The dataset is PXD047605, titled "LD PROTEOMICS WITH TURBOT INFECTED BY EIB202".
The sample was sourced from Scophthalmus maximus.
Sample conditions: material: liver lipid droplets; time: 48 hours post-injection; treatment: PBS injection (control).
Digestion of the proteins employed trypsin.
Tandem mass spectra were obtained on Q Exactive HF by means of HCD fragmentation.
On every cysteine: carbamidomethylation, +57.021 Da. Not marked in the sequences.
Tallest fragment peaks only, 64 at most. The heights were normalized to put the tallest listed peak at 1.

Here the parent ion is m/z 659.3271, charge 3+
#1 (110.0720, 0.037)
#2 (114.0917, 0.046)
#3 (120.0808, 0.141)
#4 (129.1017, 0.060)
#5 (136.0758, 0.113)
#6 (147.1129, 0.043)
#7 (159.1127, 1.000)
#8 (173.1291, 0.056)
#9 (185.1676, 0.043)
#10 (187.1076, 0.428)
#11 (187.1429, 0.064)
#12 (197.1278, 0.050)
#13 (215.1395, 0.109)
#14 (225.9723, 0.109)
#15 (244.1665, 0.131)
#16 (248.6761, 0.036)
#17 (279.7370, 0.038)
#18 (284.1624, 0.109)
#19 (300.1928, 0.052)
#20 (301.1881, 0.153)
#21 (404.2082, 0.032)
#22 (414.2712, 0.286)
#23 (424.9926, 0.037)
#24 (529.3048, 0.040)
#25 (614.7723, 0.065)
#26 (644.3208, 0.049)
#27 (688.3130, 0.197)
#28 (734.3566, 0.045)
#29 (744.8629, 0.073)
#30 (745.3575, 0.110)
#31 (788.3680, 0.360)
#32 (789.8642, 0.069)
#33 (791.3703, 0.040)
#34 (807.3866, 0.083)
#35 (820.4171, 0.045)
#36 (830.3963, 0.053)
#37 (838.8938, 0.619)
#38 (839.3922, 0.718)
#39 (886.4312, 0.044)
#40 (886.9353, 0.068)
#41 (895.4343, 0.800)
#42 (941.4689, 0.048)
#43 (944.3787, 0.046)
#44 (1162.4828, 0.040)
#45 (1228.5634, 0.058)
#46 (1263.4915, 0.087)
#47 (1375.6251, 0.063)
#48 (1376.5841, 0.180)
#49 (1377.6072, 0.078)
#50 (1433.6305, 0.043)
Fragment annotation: 147.1129 -> y1 +K, 244.1665 -> y2 +P, 301.1881 -> y3 +G, 414.2712 -> y4 +I, 529.3048 -> y5 +D, 644.3208 -> y6 +D, 807.3866 -> y7 +Y, 1228.5634 -> y11, 614.7723 -> y11^2, 1375.6251 -> y12 +F, 688.3130 -> y12^2, 744.8629 -> y13^2 +I, 788.3680 -> y14^2 +S, 838.8938 -> y15^2 +T, 895.4343 -> y16^2 +I, 187.1076 -> b2 +SV, 300.1928 -> b3 +I, 129.1017 -> y1-H2O, 284.1624 -> y3-NH3, 886.4312 -> y16-H2O^2, 886.9353 -> y16-NH3^2, 159.1127 -> a2, 187.1429 -> int. IT-CO, 197.1278 -> int. IT-H2O, 215.1395 -> int. IT, 120.0808 -> Imm-F, 136.0758 -> Imm-Y, 839.3922 -> y15^2+i
Candidate sequences:
- SVITSIFGNLDYDDIGPK with a sodium ion in place of a proton (+21.982 Da); the site is not settled, fairly confident
Organism: Scophthalmus maximus; Measured neutral mass: 1974.959 Da